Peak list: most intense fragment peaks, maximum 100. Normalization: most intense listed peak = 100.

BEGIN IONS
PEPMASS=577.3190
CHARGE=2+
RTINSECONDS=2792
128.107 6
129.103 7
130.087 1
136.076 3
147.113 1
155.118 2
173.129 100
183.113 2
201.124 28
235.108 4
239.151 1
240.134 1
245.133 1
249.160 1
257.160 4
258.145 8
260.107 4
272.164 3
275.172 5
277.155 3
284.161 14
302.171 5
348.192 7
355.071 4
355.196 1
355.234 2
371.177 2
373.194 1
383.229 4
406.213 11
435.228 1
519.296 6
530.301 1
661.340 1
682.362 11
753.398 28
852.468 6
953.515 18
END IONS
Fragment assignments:
| m/z | ion |
|---|---|
| 147.113 | y1 |
| 275.172 | y2 |
| 406.213 | y3 |
| 519.296 | y4 |
| 682.362 | y5 |
| 753.398 | y6 |
| 852.468 | y7 |
| 953.515 | y8 |
| 201.124 | b2 |
| 302.171 | b3 |
| 129.103 | y1-H2O |
| 130.087 | y1-NH3 |
| 257.160 | y2-H2O |
| 258.145 | y2-NH3 |
| 183.113 | b2-H2O |
| 284.161 | b3-H2O |
| 383.229 | b4-H2O |
| 173.129 | a2 |
| 235.108 | int AY |
| 245.133 | int LM |
| 249.160 | int YL-CO |
| 260.107 | int MQ |
| 277.155 | int YL |
| 348.192 | int AYL |
| 373.194 | int LMQ |
| 435.228 | int TVAY |
| 136.076 | imm(Y) |
Proposed peptides:
  TVTVAYLMQK [0.99]
Monoisotopic mass: 1152.6213 Da
Error: +1.9 ppm
Bond coverage: 8 of 9
Precursor neutral mass: 1152.623 Da
Order not shown by the fragments: T1-V2

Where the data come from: Taxon: Homo sapiens. Fragmentation method: HCD.